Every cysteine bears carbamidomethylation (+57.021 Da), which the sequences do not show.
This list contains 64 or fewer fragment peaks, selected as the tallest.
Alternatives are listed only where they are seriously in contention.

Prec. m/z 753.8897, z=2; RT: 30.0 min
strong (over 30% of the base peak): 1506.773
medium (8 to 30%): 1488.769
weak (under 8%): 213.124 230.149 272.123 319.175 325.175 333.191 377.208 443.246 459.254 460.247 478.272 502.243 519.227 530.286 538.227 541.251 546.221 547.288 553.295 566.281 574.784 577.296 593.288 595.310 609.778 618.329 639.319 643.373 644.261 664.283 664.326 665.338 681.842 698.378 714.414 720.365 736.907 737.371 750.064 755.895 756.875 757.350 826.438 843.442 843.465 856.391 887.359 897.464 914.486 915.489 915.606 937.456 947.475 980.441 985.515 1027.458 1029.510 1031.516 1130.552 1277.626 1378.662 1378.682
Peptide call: KTFTDAEALAFHR (confidence 0.99)
Modifications: none; Chemical formula: C68H103N19O20; Calculated monoisotopic mass: 1505.7627 Da; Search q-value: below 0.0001; Species: Caulobacter vibrioides; Measured neutral mass: 1505.765 Da; Stretches of unproven order: F11-R13
Matched peaks: 459.254 y3 +FHR, 530.286 y4 +A, 643.373 y5 +L, 714.414 y6 +A, 843.442 y7 +E, 914.486 y8 +A, 1029.510 y9 +D, 1130.552 y10 +T, 1277.626 y11 +F, 639.319 y11^2+, 1378.682 y12 +T, 230.149 b2 +KT, 478.272 b4 +FT, 593.288 b5 +D, 664.326 b6 +A, 897.464 y8-NH3, 213.124 b2-NH3, 460.247 b4-H2O, 1031.516 b10-NH3, 1506.773 parent, 272.123 internal AEA

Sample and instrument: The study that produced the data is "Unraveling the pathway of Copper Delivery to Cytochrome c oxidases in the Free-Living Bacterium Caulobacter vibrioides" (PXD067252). The sample is from Caulobacter vibrioides NA1000. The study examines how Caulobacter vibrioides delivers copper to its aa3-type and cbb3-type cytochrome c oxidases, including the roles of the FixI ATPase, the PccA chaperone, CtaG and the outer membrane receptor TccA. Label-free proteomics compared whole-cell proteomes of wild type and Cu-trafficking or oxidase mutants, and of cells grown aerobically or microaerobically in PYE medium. The digesting enzyme was trypsin. Mass spectrometer: timsTOF Pro.